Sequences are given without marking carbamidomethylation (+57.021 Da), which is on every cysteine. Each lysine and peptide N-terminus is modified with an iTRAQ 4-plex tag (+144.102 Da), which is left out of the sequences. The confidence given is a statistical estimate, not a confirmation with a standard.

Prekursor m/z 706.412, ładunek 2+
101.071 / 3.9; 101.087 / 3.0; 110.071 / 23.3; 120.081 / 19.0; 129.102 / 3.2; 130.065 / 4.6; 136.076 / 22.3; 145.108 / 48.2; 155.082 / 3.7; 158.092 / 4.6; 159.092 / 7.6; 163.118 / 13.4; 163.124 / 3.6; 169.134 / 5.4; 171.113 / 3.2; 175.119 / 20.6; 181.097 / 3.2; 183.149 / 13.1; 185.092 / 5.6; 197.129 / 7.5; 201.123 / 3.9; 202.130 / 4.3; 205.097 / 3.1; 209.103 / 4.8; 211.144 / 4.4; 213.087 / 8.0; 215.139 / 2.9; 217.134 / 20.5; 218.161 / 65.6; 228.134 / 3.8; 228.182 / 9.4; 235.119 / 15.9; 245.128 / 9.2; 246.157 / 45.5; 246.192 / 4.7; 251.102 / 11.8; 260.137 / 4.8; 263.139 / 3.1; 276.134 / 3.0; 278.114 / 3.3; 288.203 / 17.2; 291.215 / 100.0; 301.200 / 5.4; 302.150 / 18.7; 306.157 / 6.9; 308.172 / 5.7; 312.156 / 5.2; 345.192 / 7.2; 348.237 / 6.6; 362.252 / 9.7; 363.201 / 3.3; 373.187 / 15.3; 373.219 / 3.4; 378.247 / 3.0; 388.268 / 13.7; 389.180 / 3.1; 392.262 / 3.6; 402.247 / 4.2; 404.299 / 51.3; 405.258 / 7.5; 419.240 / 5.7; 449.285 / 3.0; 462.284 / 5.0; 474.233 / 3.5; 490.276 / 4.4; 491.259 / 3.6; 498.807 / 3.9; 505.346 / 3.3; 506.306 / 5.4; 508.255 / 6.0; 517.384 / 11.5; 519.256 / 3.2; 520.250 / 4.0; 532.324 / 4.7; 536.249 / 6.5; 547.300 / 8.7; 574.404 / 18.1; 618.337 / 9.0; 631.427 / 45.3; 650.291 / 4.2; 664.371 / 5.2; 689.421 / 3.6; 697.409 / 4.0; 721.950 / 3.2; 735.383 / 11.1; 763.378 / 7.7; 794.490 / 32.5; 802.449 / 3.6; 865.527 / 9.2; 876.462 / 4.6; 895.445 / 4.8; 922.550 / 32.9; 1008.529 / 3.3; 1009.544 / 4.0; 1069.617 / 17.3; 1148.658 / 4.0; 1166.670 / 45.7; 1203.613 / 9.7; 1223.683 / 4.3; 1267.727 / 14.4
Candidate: TPFGAYGGLLK, probability 99%
Formula: C62[13C]6H106N14[15N]2O16 | Calculated monoisotopic mass: 1410.8115 Da | Share of listed intensity explained: 61% | Bonds covered: 10 of 10 | Source protein: 3-ketoacyl-CoA thiolase, mitochondrial (Acaa2, Q8BWT1) | Location: 15-25 | Protein's organism: Mus musculus | Order not shown by the fragments: none
Fragment matches:
m/z 291.215: y1
m/z 404.299: y2
m/z 517.384: y3
m/z 574.404: y4
m/z 631.427: y5
m/z 794.490: y6
m/z 865.527: y7
m/z 922.550: y8
m/z 1069.617: y9
m/z 1166.670: y10
m/z 246.157: b1
m/z 490.276: b3
m/z 547.300: b4
m/z 618.337: b5
m/z 895.445: b8
m/z 1008.529: b9
m/z 218.161: a1
m/z 462.284: a3
m/z 697.409: precursor-H2O 2+
m/z 171.113: int(GL)
m/z 205.097: int(FG)
m/z 217.134: int(PF-CO)
m/z 228.134: int(GGL)
m/z 245.128: int(PF)
m/z 276.134: int(FGA)
m/z 278.114: int(YGG)
m/z 302.150: int(PFG)
m/z 373.187: int(PFGA)
m/z 536.249: int(PFGAY)
m/z 120.081: Imm-F
m/z 136.076: Imm-Y
m/z 145.108: whole tag

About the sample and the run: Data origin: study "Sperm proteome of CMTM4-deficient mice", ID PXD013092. Sample from Mus musculus. Experimental condition: material: sperm; itraq mix: Cmtm4 knockout and wild type. The digesting enzyme was trypsin. The peptides were measured on Q Exactive.